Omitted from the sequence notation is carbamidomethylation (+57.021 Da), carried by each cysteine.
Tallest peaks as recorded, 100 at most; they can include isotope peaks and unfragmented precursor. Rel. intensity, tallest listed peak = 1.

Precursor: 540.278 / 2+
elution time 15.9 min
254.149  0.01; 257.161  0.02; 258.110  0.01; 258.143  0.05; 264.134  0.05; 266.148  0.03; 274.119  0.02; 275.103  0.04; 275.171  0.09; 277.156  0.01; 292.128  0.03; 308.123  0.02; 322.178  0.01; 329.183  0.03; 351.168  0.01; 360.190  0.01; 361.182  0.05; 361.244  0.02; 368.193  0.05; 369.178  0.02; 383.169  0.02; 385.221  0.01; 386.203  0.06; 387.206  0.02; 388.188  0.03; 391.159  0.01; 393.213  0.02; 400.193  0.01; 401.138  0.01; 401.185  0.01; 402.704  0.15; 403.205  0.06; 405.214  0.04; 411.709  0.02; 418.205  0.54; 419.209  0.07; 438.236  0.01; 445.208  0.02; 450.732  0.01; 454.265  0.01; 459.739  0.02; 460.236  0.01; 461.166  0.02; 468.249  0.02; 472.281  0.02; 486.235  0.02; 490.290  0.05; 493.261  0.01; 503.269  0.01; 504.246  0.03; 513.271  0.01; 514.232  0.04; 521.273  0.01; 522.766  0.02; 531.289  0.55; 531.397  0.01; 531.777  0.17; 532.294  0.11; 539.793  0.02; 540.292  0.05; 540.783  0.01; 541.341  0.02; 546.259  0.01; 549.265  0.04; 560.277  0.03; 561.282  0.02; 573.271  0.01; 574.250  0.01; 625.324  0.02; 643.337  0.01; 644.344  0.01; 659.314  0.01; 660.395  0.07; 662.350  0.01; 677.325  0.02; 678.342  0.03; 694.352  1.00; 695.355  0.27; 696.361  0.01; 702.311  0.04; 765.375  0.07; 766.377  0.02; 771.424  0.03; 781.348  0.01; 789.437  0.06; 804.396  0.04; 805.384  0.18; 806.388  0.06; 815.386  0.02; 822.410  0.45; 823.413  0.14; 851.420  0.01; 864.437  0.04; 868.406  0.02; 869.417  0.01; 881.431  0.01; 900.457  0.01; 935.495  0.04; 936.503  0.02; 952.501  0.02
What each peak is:
- y3 +EGR, 361.18
- y4 +G, 418.21
- y5 +L, 531.29
- y5²⁺, 266.15
- y6 +Y, 694.35
- y7 +Q, 822.41
- y7²⁺, 411.71
- y8 +L, 935.50
- y8²⁺, 468.25
- b3 +GSL, 258.14
- b4 +Q, 386.20
- b5 +Y, 549.27
- b6 +L, 662.35
- y4-H2O, 400.19
- y6-NH3, 677.33
- y7-H2O, 804.40
- y7-NH3, 805.38
- y7-H2O²⁺, 402.70
- y8-NH3²⁺, 459.74
- b4-H2O, 368.19
- b4-NH3, 369.18
- a5, 521.27
- internal YL, 277.16
- internal SLQ, 329.18
- internal LQY, 405.21
- b4+i, 387.21
- y7-H2O²⁺+i, 403.21
- y4+i, 419.21
- y5+i, 532.29
- y6+i, 695.36
- y6+2i, 696.36
- y7-NH3+i, 806.39
- y7+i, 823.41
- y8+i, 936.50
Best match: GSLQYLGEGR (confidence 0.99)
Calculated monoisotopic mass: 1078.5407 Da
Bonds covered: 6 of 9
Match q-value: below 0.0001
Order not shown by the fragments: G1-S2, E8-R10
Further peaks fit a co-eluting peptide: QYEGIEITK, charge 2, m/z 540.78; its peaks: b2 292.13, y3 361.24, y4 490.29, y6 660.40, y7 789.44, y8 952.50

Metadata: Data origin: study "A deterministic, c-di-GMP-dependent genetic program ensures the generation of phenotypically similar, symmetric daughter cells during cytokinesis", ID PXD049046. organism=Myxococcus xanthus. Experimental condition: material: cells; treatment: biotin 100 µM and cephalexin 35 µg/ml; time: 4 h; medium: 1% CTT liquid medium; extract: streptavidin enrichment of biotinylated proteins, on-bead tryptic digest. Protease for the digest: trypsin. The instrument was Orbitrap Exploris 480, and the fragmentation method was HCD.